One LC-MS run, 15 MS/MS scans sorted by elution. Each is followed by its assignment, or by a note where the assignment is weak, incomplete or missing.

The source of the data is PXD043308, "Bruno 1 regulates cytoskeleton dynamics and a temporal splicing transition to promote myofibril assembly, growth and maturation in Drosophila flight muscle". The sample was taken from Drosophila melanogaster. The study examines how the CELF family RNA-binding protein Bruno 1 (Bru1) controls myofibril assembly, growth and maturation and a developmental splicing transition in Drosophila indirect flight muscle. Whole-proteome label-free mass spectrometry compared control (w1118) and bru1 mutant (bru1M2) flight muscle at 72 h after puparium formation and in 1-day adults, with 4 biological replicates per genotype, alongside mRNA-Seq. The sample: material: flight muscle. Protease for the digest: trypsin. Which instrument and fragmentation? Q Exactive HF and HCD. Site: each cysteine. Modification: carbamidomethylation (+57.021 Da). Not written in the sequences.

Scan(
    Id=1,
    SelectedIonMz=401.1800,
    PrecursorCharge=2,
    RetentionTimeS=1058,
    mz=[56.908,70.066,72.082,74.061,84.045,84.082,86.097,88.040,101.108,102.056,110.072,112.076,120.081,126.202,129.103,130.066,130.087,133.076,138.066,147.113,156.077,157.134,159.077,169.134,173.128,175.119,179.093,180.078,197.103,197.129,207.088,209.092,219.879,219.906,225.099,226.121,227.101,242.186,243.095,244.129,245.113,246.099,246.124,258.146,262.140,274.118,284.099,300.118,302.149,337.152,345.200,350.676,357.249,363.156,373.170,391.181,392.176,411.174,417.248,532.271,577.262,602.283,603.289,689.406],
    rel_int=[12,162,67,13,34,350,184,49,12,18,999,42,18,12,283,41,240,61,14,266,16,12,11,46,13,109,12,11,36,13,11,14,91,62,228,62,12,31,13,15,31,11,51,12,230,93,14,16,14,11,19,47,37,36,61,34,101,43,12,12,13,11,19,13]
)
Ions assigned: nothing assigned
Interpretation: not identified
Neutral mass: 800.345 Da

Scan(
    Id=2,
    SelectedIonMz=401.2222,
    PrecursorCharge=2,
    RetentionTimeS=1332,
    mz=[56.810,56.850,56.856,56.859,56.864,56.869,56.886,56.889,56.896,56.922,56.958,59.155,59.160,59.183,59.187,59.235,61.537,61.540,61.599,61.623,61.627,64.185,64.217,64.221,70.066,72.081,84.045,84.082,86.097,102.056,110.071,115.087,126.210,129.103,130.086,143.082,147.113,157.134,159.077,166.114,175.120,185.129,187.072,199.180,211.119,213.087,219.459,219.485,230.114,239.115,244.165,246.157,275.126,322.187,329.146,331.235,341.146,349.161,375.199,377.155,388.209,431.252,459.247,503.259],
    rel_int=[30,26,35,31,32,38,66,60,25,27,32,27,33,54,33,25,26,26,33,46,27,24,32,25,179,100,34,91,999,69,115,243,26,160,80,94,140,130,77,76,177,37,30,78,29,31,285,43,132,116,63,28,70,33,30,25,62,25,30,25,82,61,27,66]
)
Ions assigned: nothing assigned
Interpretation: no reliable match
Neutral mass: 800.430 Da

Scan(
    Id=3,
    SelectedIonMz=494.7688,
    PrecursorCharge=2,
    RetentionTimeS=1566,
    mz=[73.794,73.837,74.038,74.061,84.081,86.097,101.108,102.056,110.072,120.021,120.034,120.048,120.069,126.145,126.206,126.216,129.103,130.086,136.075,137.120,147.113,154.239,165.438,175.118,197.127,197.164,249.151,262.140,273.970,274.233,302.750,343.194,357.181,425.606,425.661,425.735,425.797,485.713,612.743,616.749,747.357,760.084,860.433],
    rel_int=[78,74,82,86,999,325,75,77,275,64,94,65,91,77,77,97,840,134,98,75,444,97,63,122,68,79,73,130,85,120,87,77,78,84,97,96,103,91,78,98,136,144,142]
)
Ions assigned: 84.081 (imm. K-NH3); 86.097 (imm. L/I); 101.108 (a1); 102.056 (imm. E); 129.103 (y1-H2O); 130.086 (y1-NH3); 147.113 (y1); 262.140 (y2); 747.357 (y6); 860.433 (y7)
Interpretation: KLENLEDK - 85%
Mass error: -0.6 ppm | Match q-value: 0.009 | Taxon: Drosophila melanogaster | Neutral mass: 987.523 Da

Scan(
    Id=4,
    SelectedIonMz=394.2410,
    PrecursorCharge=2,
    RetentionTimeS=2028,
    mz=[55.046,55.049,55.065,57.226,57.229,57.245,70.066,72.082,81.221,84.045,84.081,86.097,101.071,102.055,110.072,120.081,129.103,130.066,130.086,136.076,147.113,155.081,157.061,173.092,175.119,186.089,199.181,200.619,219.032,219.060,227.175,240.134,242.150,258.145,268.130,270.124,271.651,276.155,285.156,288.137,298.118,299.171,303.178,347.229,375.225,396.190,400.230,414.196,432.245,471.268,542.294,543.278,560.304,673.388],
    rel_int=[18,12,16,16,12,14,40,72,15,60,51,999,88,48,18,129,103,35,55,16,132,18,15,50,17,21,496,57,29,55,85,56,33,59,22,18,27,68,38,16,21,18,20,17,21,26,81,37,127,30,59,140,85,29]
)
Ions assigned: 72.082 (imm. V); 84.045 (imm. E-H2O); 84.081 (imm. K-NH3); 86.097 (imm. L/I); 101.071 (imm. Q); 102.055 (imm. E); 129.103 (y1-H2O); 130.086 (y1-NH3); 147.113 (y1); 186.089 (internal QG); 199.181 (a2); 227.175 (b2); 242.150 (internal LQ); 258.145 (y2-H2O); 271.651 (y5-H2O^2+); 276.155 (y2); 285.156 (internal QGV); 299.171 (internal LQG); 375.225 (y3); 414.196 (internal QGVE); 432.245 (y4); 542.294 (y5-H2O); 543.278 (y5-NH3); 560.304 (y5); 673.388 (y6)
Interpretation: LLQGVEK isolated at M+1 - 90%
Neutral mass: 786.467 Da (M+1 peak)

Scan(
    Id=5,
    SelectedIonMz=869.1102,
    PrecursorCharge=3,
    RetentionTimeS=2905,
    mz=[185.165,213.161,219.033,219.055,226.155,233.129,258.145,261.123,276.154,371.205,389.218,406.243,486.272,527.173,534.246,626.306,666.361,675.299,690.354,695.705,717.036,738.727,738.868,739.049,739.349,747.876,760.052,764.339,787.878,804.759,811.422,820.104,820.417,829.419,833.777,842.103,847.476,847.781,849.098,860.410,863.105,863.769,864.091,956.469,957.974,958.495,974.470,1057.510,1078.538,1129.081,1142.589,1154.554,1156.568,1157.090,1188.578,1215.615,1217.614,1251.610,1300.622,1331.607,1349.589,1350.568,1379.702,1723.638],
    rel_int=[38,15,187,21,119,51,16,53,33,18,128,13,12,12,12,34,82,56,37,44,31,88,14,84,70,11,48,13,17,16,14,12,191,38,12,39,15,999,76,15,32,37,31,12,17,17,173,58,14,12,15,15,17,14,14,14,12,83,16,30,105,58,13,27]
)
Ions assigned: 185.165 (a2); 213.161 (b2); 371.205 (b6^2+); 738.868 (y12-H2O^2+); 747.876 (y12^2+); 760.052 (y18^3+); 820.417 (b14-H2O^2+); 847.781 (precursor-CH4SO^3+); 863.105 (precursor-H2O^3+); 957.974 (b16^2+); 1078.538 (b18^2+); 1142.589 (b19^2+); 1188.578 (y19-NH3^2+)
Interpretation: IVDEQREQILGGYRQEQLQM(ox)R - 40%
Neutral mass: 2604.309 Da

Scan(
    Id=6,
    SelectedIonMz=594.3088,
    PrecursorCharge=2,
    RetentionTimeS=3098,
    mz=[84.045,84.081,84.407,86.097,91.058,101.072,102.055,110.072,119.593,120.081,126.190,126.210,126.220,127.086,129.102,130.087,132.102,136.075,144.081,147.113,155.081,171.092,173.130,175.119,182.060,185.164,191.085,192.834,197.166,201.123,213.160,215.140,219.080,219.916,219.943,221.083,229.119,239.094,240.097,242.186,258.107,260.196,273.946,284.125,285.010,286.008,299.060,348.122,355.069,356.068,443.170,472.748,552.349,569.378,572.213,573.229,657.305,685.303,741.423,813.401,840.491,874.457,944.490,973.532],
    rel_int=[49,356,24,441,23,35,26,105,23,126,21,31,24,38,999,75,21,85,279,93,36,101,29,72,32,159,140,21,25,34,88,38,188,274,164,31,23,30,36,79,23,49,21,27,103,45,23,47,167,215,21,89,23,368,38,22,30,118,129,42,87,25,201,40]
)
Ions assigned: 84.045 (imm. E-H2O); 86.097 (imm. L/I); 102.055 (imm. E); 155.081 (b2-CH4SO); 175.119 (y1); 191.085 (a2); 219.080 (b2); 284.125 (b3-CH4SO); 348.122 (b3); 552.349 (y5-NH3); 569.378 (y5); 741.423 (y7); 840.491 (y8)
Interpretation: M(ox)AEVGDPLALR - 65%
Neutral mass: 1186.603 Da

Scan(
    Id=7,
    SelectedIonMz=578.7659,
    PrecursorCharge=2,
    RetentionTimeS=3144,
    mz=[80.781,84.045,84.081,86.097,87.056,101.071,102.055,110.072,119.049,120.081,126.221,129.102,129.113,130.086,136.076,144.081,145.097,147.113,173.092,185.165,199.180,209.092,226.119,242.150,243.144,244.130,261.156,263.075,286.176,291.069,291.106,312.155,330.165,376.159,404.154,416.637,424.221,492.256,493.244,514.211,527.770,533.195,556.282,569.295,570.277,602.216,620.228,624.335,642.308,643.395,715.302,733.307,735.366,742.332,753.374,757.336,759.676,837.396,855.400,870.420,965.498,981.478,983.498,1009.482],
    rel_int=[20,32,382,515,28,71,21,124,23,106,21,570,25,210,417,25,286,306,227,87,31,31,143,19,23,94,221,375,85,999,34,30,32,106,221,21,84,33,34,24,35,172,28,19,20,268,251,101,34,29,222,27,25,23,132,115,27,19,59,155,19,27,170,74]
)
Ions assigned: 84.081 (imm. K-NH3); 87.056 (imm. N); 129.102 (y1-H2O); 130.086 (y1-NH3); 136.076 (imm. Y); 147.113 (y1); 226.119 (b2-H2O); 243.144 (y3-H2O); 244.130 (b2); 261.156 (y3); 424.221 (y4); 715.302 (b6-H2O); 733.307 (b6)
Interpretation: KDNDYPYGGK - 45%
Neutral mass: 1155.517 Da

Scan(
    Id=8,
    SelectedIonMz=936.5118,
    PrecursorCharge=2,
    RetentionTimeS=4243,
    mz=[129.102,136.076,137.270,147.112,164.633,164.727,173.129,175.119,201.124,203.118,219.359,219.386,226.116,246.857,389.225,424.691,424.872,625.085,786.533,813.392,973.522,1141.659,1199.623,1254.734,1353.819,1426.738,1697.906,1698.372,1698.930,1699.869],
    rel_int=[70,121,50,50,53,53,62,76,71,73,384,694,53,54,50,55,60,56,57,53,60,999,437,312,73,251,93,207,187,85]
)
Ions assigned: nothing assigned
Interpretation: no reliable match
Neutral mass: 1871.009 Da

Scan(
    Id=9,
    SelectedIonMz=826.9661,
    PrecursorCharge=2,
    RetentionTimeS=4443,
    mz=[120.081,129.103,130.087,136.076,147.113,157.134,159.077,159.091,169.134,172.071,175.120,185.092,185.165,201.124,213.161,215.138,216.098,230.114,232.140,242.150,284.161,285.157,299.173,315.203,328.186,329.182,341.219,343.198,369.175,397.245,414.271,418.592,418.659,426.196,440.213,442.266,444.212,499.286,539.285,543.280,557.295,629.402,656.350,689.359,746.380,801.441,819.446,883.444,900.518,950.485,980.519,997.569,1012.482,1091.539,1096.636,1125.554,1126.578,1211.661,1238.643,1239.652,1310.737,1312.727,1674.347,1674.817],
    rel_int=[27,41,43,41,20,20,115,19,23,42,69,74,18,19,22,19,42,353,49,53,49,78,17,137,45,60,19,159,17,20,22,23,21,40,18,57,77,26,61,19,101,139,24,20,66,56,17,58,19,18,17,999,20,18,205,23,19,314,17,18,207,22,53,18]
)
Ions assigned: nothing assigned
Interpretation: no peptide assigned
Neutral mass: 1651.918 Da

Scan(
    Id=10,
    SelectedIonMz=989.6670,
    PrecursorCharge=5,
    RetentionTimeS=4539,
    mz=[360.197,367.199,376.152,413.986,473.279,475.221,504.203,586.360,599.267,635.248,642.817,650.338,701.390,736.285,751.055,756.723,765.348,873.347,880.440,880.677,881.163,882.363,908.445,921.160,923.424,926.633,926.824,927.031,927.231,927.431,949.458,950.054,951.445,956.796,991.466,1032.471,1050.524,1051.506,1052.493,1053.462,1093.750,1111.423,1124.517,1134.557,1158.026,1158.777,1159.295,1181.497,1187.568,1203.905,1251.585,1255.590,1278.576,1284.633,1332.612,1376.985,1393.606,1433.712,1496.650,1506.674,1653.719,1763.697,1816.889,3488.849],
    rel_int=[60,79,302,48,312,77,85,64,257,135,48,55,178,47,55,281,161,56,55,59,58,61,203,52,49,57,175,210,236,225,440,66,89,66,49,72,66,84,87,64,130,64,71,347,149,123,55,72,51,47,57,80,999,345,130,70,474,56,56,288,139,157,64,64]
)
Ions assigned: nothing assigned
Interpretation: none found
Neutral mass: 4943.299 Da

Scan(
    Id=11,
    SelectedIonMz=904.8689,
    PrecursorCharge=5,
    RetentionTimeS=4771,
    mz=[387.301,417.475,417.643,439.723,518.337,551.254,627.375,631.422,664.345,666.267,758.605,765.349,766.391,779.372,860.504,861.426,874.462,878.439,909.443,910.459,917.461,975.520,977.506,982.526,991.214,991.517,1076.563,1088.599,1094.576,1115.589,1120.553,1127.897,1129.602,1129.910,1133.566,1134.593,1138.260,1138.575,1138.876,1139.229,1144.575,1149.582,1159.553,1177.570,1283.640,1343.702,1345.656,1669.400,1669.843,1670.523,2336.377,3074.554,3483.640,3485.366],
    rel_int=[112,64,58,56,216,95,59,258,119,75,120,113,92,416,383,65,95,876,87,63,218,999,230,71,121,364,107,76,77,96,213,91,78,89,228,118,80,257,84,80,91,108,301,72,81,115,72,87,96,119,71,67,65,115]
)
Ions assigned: nothing assigned
Interpretation: no reliable match
Neutral mass: 4519.308 Da

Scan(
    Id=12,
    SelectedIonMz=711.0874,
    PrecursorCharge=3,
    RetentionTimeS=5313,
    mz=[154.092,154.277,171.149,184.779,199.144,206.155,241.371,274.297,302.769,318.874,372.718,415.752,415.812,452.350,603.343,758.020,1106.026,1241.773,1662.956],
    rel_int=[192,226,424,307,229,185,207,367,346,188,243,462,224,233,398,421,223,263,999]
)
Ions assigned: nothing assigned
Interpretation: not identified
Neutral mass: 2130.240 Da

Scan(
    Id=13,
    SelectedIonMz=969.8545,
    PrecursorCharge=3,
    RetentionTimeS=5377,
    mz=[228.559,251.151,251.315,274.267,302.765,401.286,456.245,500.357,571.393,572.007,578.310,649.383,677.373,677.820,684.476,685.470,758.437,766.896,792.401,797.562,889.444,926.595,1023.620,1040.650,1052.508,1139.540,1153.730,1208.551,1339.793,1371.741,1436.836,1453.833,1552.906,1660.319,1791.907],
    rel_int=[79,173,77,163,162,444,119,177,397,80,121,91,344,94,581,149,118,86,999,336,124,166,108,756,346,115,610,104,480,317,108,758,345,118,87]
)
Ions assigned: nothing assigned
Interpretation: not identified
Neutral mass: 2906.542 Da

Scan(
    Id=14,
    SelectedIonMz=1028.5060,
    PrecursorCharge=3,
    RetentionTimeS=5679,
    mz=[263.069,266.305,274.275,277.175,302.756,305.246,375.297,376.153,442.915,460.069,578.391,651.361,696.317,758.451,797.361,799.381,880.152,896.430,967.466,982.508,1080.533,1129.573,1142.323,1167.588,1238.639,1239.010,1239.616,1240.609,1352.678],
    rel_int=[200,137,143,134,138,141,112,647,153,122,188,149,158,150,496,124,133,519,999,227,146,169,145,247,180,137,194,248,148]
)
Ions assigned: nothing assigned
Interpretation: unidentified
Neutral mass: 3082.496 Da

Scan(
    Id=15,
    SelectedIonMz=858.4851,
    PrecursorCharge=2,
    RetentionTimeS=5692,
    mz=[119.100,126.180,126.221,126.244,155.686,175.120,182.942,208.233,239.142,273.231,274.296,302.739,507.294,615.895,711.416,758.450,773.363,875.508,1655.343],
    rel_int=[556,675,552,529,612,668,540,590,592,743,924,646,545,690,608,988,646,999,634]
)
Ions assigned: nothing assigned
Interpretation: no reliable match
Neutral mass: 1714.956 Da